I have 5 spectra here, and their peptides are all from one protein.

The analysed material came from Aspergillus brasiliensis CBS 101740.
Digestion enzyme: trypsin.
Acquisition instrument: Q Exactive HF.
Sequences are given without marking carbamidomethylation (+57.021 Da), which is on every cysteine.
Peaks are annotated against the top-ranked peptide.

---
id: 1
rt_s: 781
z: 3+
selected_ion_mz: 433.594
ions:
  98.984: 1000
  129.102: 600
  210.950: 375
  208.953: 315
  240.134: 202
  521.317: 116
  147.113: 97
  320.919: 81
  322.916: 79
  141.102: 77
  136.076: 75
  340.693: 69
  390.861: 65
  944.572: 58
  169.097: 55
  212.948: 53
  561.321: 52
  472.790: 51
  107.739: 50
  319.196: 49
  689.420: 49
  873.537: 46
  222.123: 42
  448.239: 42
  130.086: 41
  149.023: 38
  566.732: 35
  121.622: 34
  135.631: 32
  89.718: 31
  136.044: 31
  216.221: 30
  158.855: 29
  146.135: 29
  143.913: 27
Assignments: 129.102 (y1-H2O), 130.086 (y1-NH3), 147.113 (y1), 169.097 (b3-H2O^2), 240.134 (b2-H2O), 319.196 (y3), 448.239 (y4), 472.790 (y9^2), 521.317 (y10^2), 561.321 (y5), 689.420 (y6), 873.537 (y8), 944.572 (y9)
Putative peptide: EKPAALKLETAK - 99%

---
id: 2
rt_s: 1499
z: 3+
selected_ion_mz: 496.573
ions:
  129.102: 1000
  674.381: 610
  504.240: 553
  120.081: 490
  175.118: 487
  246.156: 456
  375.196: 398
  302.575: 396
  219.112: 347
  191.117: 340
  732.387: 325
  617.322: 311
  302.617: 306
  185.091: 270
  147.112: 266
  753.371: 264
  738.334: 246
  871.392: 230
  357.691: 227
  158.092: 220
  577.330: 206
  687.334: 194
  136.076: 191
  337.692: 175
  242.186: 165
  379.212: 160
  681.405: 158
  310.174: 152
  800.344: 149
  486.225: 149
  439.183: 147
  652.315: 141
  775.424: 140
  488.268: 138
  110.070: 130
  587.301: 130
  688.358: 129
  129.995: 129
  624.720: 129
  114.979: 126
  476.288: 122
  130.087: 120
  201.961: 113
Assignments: 158.092 (a2), 175.118 (y1), 246.156 (y2), 375.196 (y3), 486.225 (y4-H2O), 504.240 (y4), 587.301 (y10^2), 617.322 (y5), 687.334 (y12^2), 688.358 (y6), 800.344 (b7), 871.392 (b8)
Putative peptide: NAEREAEALEEAR - 99%

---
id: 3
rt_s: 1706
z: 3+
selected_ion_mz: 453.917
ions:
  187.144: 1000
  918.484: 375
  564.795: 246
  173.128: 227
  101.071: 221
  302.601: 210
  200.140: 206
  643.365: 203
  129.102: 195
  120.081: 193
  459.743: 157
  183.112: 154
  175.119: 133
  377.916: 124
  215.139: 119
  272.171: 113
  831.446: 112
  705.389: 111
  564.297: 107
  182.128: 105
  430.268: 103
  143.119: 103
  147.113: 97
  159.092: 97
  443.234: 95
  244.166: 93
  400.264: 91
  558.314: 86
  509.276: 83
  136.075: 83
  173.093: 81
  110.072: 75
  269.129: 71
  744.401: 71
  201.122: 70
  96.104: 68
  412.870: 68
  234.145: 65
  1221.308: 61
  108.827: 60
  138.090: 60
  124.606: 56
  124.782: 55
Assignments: 101.071 (immonium Q), 159.092 (immonium W), 175.119 (y1), 187.144 (a2), 215.139 (b2), 272.171 (y2), 400.264 (y3), 459.743 (y8^2), 509.276 (y9^2), 564.297 (y10-H2O^2), 564.795 (y10-NH3^2), 643.365 (y5), 831.446 (y7), 918.484 (y8)
Putative peptide: TLQVSSTGWKPR - 99%

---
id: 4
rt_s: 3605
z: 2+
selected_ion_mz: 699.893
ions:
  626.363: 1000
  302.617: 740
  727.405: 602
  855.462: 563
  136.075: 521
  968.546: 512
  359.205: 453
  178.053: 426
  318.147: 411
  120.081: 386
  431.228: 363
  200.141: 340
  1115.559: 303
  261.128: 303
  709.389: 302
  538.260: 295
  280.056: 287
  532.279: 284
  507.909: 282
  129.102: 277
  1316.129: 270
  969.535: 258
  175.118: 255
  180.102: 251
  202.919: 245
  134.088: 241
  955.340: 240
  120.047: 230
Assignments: 175.118 (y1), 318.147 (internal GLM[+15.9949]), 359.205 (y3), 431.228 (b4), 626.363 (y6), 709.389 (y7-H2O), 727.405 (y7), 855.462 (y8), 968.546 (y9)
Putative peptide: IGLM[+15.9949]IQTPGLPSR - 99%

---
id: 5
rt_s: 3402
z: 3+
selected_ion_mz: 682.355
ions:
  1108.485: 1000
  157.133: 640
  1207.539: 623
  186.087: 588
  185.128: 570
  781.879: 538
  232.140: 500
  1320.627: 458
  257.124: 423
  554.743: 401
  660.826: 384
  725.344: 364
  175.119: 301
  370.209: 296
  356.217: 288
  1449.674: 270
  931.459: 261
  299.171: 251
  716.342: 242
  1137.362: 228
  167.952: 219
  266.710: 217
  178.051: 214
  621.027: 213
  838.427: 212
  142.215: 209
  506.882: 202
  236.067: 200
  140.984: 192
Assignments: 157.133 (a2), 175.119 (y1), 185.128 (b2), 186.087 (internal GQ), 232.140 (y2), 257.124 (internal AGQ), 299.171 (internal GQL), 356.217 (internal LLE), 370.209 (b4), 554.743 (y10^2), 660.826 (y12^2), 716.342 (y13-H2O^2), 725.344 (y13^2), 781.879 (y14^2), 838.427 (y15^2), 1108.485 (y10), 1207.539 (y11), 1320.627 (y12), 1449.674 (y13)
Putative peptide: IAGQLLEIVSQSKDESDGR - 99%

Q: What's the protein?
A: MIF4G domain-containing protein (ASPBRDRAFT_195873, A0A1L9UJ41).